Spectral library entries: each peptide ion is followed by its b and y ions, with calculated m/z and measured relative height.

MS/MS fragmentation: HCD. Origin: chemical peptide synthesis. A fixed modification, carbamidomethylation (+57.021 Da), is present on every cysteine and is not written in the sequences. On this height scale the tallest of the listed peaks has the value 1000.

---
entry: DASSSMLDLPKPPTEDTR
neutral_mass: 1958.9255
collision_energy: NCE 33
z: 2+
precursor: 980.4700
Mz: [175.12,187.07,274.10,276.17,391.19,448.17,520.77,577.31,579.21,634.83,691.37,692.29,718.34,756.89,800.41,807.32,815.39,843.92,887.44,920.40,922.96,943.48,1040.54,1153.62,1268.65,1381.73,1512.77,1684.77]
rel: [50,40,50,580,50,60,10,50,80,40,20,80,100,30,30,160,900,30,40,50,40,70,1000,250,190,80,20,30]
annotation: ["y1+","b2+","b3+","y2+","y3+","b5+","y9++","y10++","b6+","y11++","y12++","b7+","y6+","y13++","y14++","b8+","y7+","y15++","y16++","b9+","y17++","y8+","y9+","y10+","y11+","y12+","y13+","b16+"]

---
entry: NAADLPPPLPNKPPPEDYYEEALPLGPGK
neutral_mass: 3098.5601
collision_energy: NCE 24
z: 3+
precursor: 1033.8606
Mz: [186.09,257.12,301.19,358.21,372.15,485.24,568.35,582.29,681.43,752.47,881.51,936.46,1010.55,1106.05,1173.61,1211.12,1259.65,1308.17,1336.68,1364.72,1422.23,1457.75]
rel: [90,60,15,30,313,269,134,60,15,15,15,75,15,75,15,45,239,1000,15,45,60,15]
annotation: ["b2+","b3+","y3+","y4+","b4+","b5+","y6+","b6+","y7+","y8+","y9+","y17++","y10+","y20++","y11+","y22++","y23++","y24++","y12+","y25++","y26++","y27++"]

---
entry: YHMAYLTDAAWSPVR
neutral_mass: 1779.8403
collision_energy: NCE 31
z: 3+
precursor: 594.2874
Mz: [175.12,186.12,274.19,301.13,322.68,371.24,390.18,432.17,440.70,458.27,498.22,503.21,533.74,644.35,666.27,715.39,779.35,786.43,880.40,901.45,995.43,1002.50,1066.47,1137.50]
rel: [110,30,20,160,60,340,50,110,40,810,80,160,40,1000,320,390,240,150,30,140,200,40,110,110]
annotation: ["y1+","y3++","y2+","b2+","y5++","y3+","b6++","b3+","b7++","y4+","b8++","b4+","b9++","y5+","b5+","y6+","b6+","y7+","b7+","y8+","b8+","y9+","b9+","b10+"]

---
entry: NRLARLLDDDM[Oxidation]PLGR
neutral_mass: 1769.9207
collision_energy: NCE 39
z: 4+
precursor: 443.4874
Mz: [175.12,221.64,228.14,232.14,271.15,306.19,345.22,362.73,384.24,419.27,442.28,455.27,476.79,534.30,591.81,665.33]
rel: [710,100,30,260,70,130,240,50,40,50,770,50,340,590,1000,20]
annotation: ["y1+","y4++","b4++","y2+","b2+","b5++","y3+","b6++","b3+","b7++","y4+","b4+","b8++","b9++","b10++","b11++"]

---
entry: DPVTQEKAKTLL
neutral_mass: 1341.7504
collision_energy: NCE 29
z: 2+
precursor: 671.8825
Mz: [132.10,213.09,245.19,312.16,346.23,413.20,465.78,474.33,499.27,516.31,541.26,545.37,549.79,565.84,606.34,614.37,670.30,673.46,798.40,802.50,869.44,930.56,997.53,1031.61,1098.58,1130.68]
rel: [30,370,190,430,60,220,20,90,80,250,90,90,270,100,490,1000,100,130,30,120,80,110,100,320,50,50]
annotation: ["y1+","b2+","y2+","b3+","y3+","b4+","y8++","y4+","b9++","y9++","b5+","y5+","b10++","y10++","b11++","y11++","b6+","y6+","b7+","y7+","b8+","y8+","b9+","y9+","b10+","y10+"]

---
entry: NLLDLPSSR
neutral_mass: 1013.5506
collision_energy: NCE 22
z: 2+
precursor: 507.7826
Mz: [228.13,341.22,349.18,394.22,446.24,450.76,456.25,559.32,569.33,674.35,787.43]
rel: [590,300,10,40,400,40,150,210,80,760,1000]
annotation: ["b2+","b3+","y3+","y7++","y4+","y8++","b4+","y5+","b5+","y6+","y7+"]

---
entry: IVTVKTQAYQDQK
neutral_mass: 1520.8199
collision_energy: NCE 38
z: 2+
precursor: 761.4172
Mz: [147.11,213.16,275.17,314.21,390.20,518.26,555.28,642.42,681.32,752.36,880.42,981.46,1109.56,1208.63,1309.67]
rel: [512,1000,500,774,333,250,107,60,440,381,107,607,619,71,214]
annotation: ["y1+","b2+","y2+","b3+","y3+","y4+","y9++","b6+","y5+","y6+","y7+","y8+","y9+","y10+","y11+"]

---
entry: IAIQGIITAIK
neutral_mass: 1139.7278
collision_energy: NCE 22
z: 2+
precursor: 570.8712
Mz: [147.11,185.13,260.20,298.21,331.23,422.27,426.27,432.28,478.81,483.29,514.33,545.37,596.38,658.45,709.46,715.47,810.51,843.53,881.55,956.61,994.63,1027.65]
rel: [83,417,28,250,42,97,194,97,1000,56,69,125,56,69,42,736,14,625,28,333,42,153]
annotation: ["y1+","b2+","y2+","b3+","y3+","y8++","b4+","y4+","y9++","b5+","y10++","y5+","b6+","y6+","b7+","y7+","b8+","y8+","b9+","y9+","b10+","y10+"]

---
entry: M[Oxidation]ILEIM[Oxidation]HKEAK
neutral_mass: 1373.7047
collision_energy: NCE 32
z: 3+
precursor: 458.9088
Mz: [147.11,218.15,261.13,306.68,347.19,374.21,380.19,436.74,475.29,501.26,503.25,557.80,612.35,614.34,616.34,759.38,872.47,1001.51]
rel: [380,760,260,80,210,100,90,380,290,340,30,1000,430,110,30,230,210,100]
annotation: ["y1+","y2+","b2+","y5++","y3+","b3+","y6++","y7++","y4+","y8++","b4+","y9++","y5+","y10++","b5+","y6+","y7+","y8+"]

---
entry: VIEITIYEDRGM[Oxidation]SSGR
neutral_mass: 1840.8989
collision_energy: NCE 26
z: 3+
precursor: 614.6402
Mz: [213.16,342.20,383.68,441.20,455.29,505.72,556.33,587.25,643.79,694.32,718.86,750.86,815.38,871.92]
rel: [190,120,20,20,20,30,20,170,130,390,50,250,1000,90]
annotation: ["b2+","b3+","y7++","y8++","b4+","y9++","b5+","y10++","y11++","y12++","b12++","y13++","y14++","y15++"]